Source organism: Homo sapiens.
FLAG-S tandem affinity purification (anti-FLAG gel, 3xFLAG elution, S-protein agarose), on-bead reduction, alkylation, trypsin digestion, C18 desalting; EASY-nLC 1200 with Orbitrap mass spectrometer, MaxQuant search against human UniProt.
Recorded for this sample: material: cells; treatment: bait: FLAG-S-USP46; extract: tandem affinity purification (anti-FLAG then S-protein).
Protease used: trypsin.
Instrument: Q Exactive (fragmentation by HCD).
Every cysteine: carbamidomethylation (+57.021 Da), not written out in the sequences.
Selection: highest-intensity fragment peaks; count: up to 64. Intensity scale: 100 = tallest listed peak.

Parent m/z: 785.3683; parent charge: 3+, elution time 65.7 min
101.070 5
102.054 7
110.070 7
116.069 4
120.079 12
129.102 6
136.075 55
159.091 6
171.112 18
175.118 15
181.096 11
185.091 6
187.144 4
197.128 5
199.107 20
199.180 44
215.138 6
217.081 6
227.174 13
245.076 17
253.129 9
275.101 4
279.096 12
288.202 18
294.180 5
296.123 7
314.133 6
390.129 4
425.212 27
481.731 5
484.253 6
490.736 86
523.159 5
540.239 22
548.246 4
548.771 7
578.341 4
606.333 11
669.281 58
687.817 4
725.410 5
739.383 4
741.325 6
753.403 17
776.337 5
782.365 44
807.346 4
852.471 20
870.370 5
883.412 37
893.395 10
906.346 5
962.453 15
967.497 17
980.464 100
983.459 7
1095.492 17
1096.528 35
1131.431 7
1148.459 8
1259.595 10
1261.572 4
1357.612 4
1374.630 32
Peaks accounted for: 175.118 y1 | 425.212 y3 | 540.239 y4 | 669.281 y5 | 782.365 y6 | 883.412 y7 | 980.464 y8 | 490.736 y8++ | 1095.492 y9 | 548.246 y9++ | 227.174 b2 | 606.333 b5 | 753.403 b6 | 852.471 b7 | 967.497 b8 | 484.253 b8++ | 1096.528 b9 | 548.771 b9++ | 1259.595 b10 | 1374.630 b11 | 687.817 b11++ | 962.453 y8-H2O | 481.731 y8-H2O++ | 199.180 a2 | 578.341 a5 | 725.410 a6 | 171.112 int(PT-CO) | 181.096 int(PT-H2O) | 187.144 int(TI-CO) | 197.128 int(TI-H2O) | 199.107 int(PT) | 215.138 int(TI) | 217.081 int(DE-CO) | 245.076 int(DE) | 279.096 int(YD) | 296.123 int(DPT-H2O) | 314.133 int(DPT) | 101.070 Imm-Q | 102.054 Imm-E | 110.070 Imm-H | 120.079 Imm-F | 136.075 Imm-Y
Matches:
1. LIQNHFVDEYDPTIEDSYR (prob. 0.99)
Modified residues: none
Calculated monoisotopic mass: 2353.0863 Da
Precursor error: -1.4 ppm
Explained intensity: 86%